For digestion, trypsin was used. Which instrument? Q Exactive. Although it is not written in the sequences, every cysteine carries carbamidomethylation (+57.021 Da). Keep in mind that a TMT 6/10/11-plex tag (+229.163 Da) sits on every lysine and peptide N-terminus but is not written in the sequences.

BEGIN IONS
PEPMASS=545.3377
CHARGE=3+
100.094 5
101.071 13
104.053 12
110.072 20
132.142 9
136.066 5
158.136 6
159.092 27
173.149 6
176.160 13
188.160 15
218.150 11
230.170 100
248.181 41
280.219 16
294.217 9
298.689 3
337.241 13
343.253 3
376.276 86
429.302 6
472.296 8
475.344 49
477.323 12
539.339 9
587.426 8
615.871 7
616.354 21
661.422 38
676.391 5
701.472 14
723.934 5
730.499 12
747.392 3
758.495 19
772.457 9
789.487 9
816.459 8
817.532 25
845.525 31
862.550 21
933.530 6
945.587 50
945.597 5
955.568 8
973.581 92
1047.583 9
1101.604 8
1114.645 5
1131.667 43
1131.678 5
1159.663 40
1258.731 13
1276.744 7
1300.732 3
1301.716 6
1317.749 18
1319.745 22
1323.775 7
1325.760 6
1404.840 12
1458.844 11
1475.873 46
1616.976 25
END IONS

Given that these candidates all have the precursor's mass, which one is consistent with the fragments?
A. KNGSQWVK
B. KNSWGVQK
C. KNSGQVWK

(A)
Looking at matched b and y ions, we get 14 for A, 7 for B and 11 for C.

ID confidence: 0.99
Peak assignments:
* 376.276 = y1
* 475.344 = y2
* 661.422 = y3
* 789.487 = y4
* 933.530 = y6
* 1047.583 = y7
* 587.426 = b1
* 294.217 = b1(2+)
* 701.472 = b2
* 758.495 = b3
* 845.525 = b4
* 973.581 = b5
* 1159.663 = b6
* 1258.731 = b7
* 772.457 = y4-NH3
* 955.568 = b5-H2O
* 730.499 = a3
* 817.532 = a4
* 945.587 = a5
* 1131.667 = a6
* 539.339 = prec-H2O(3+)
* 101.071 = immonium Q
* 159.092 = immonium W
* 230.170 = cleaved tag